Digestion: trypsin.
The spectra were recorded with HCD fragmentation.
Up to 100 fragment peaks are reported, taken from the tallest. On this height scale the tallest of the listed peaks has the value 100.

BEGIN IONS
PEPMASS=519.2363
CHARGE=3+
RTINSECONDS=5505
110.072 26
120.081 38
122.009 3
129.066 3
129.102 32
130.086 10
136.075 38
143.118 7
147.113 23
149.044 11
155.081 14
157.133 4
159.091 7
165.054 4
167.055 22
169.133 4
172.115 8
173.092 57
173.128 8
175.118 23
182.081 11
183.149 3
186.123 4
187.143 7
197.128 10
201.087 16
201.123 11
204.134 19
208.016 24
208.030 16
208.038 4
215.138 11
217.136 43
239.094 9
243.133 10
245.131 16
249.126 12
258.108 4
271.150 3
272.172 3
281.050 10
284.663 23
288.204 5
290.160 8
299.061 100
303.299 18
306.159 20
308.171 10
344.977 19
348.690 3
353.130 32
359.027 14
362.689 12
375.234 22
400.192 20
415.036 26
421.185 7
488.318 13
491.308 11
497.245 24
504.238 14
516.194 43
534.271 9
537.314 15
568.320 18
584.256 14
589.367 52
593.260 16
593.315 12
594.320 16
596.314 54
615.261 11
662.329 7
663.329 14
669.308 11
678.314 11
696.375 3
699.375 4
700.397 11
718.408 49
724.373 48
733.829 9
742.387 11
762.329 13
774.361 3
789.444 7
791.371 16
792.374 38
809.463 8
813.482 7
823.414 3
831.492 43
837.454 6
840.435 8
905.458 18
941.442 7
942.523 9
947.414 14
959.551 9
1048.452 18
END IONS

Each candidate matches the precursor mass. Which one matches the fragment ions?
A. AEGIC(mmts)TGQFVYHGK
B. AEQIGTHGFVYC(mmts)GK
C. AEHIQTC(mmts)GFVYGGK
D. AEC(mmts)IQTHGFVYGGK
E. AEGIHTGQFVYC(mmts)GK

E
How many b and y ions match? 6 for A, 9 for B, 4 for C, 4 for D and 13 for E.

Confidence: 99%
Ion assignments: {"immonium H": 110.072, "immonium F": 120.081, "y1-H2O+": 129.102, "y1-NH3+": 130.086, "immonium Y": 136.075, "y1+": 147.113, "a2+": 173.092, "y2-H2O+": 186.123, "b2+": 201.087, "y2+": 204.134, "b3+": 258.108, "int. GIH": 308.171, "y3+": 353.130, "y4+": 516.194, "y10-H2O++": 584.256, "y10++": 593.260, "y5+": 615.261, "y12-H2O++": 669.308, "y12++": 678.314, "y13-H2O++": 733.829, "y6+": 762.329, "b9+": 941.442, "y8+": 947.414, "y9+": 1048.452}